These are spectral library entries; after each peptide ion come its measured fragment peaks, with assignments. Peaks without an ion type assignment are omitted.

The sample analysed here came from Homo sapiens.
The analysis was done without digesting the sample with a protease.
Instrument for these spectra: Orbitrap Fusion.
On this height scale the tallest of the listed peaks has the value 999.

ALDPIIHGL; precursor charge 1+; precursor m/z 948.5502
183.149	248	int PI-28
195.087	192	int HG
211.144	156	int PI
251.150	207	int IH
300.155	156	b3
324.228	145	int PII
326.182	999	y3
397.208	311	b4
439.266	194	y4
461.287	200	int PIIH
482.297	130	a5
510.292	485	b5
623.375	233	b6
649.403	476	y6
732.440	125	a7
760.436	97	b7
Posterior probability: 0.98

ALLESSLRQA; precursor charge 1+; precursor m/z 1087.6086
157.133	70	a2
185.128	81	b2
243.132	70	int LE
298.212	109	b3
330.165	110	int LES
374.214	78	y3
427.255	88	b4
444.257	54	int SSLR
496.276	82	b5-18
583.307	116	b6-18
661.361	592	y6
696.392	93	b7-18
842.512	126	a8
870.501	491	b8
970.565	210	a9
998.562	181	b9
1016.571	999	y9
1069.591	384	p-18
1070.575	245	p-17
Posterior probability: 0.99

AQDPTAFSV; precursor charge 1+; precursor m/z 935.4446
200.103	172	b2
252.135	999	int PTA-18
270.146	908	int PTA
296.125	539	int DPT-18
314.135	447	int DPT
315.131	778	b3
341.146	188	int QDP
385.173	567	int DPTA
417.214	505	int PTAF
495.221	185	b5-18
504.246	296	int PTAFS
513.229	147	b5
566.258	311	b6-18
584.269	517	b6
621.326	520	y6
731.338	455	b7
Posterior probability: 0.99

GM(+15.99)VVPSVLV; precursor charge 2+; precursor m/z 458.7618
118.086	277	y1
205.064	768	b2
231.170	275	y2
266.150	279	int VPS-18
284.160	253	int VPS
304.133	999	b3
403.201	508	b4
587.286	541	b6
Posterior probability: 0.98

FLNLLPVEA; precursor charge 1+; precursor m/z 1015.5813
169.133	230	int PV-28
197.128	226	int PV
200.139	120	int LN-28
201.087	140	y2-18
219.097	57	y2
227.175	34	int LL
228.134	211	int LN
229.118	39	int VE
233.164	165	a2
261.159	270	b2
318.166	39	y3
326.171	181	int PVE
341.218	371	int LNL
347.207	24	a3
375.202	999	b3
397.208	25	y4-18
415.218	317	y4
439.254	23	int LPVE
454.302	25	int LNLL
460.291	228	a4
471.260	53	b4-17
488.286	293	b4
528.302	48	y5
573.375	47	a5
584.343	32	b5-17
601.370	61	b5
Posterior probability: 0.99

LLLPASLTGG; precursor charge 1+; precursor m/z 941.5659
199.180	257	a2
227.175	550	b2
234.108	190	y3
238.118	495	int PAS-18
256.129	779	int PAS
282.180	195	int LPA
302.171	112	int SLT
324.228	70	int LLP
329.181	71	y4-18
340.259	153	b3
369.212	633	int LPAS
395.265	95	int LLPA
416.214	174	y5-18
470.260	349	int PASLT
527.280	72	int PASLTG
567.385	115	a6
577.370	193	b6-18
584.303	326	y7-18
595.380	244	b6
602.314	999	y7
715.395	175	y8
Posterior probability: 0.99